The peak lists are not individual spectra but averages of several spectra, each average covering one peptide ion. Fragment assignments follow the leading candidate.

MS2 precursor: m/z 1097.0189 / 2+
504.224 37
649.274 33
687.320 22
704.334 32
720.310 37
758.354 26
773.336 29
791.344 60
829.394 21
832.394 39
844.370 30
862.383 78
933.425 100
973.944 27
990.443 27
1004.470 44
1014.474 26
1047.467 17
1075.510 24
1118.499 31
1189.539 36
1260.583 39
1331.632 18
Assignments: 504.22 y4, 704.33 y6 +SL, 832.39 y8 +GA, 1004.47 y10 +AT, 1075.51 y11 +A, 1331.63 y15, 649.27 b6, 720.31 b7 +A, 791.34 b8 +A, 862.38 b9 +A, 933.43 b10 +A, 990.44 b11 +G, 1047.47 b12 +G, 1118.50 b13 +A, 1189.54 b14 +A, 1260.58 b15 +A, 687.32 y6-NH3, 758.35 y7-NH3, 773.34 b8-H2O, 844.37 b9-H2O
Top candidate: FTADDVAAAAGGAAATGASLQEID (confidence 99%)
Chemical formula: C92H145N25O37 | Monoisotopic mass: 2192.0233 Da | Bonds covered: 13 of 23 | Order not fixed by the main ion series: F1-V6, G17-A18, S19-L20, Q21-D24

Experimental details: Taxon: Zea mays. Precursors were fragmented using CID.